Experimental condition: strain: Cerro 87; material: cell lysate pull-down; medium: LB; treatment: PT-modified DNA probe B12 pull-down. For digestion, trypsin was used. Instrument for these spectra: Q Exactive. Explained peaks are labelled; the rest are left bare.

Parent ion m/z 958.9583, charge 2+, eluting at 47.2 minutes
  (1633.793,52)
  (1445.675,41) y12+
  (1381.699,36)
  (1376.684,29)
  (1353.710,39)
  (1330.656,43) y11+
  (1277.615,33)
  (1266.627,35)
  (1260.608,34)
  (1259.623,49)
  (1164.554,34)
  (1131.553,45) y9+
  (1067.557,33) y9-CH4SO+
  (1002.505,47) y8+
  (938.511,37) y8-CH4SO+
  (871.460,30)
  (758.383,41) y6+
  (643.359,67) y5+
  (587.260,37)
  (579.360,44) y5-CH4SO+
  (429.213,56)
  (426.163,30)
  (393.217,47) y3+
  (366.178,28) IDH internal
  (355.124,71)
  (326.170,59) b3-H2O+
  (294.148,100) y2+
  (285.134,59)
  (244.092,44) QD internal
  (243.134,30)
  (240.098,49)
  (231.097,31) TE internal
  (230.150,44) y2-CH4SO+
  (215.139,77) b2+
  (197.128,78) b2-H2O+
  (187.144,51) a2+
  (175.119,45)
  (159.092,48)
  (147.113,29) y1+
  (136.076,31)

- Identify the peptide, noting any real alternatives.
  1. ITEQDAQEMIDHLVM[+15.9949]K - 99%

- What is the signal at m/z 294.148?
  The peak at m/z 294.148 belongs to y2+, i.e. the last 2 residues (MK), charge 1+.

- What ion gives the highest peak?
  The annotation at m/z 294.148 is y2+, which stands for the last 2 residues (MK), charge 1+.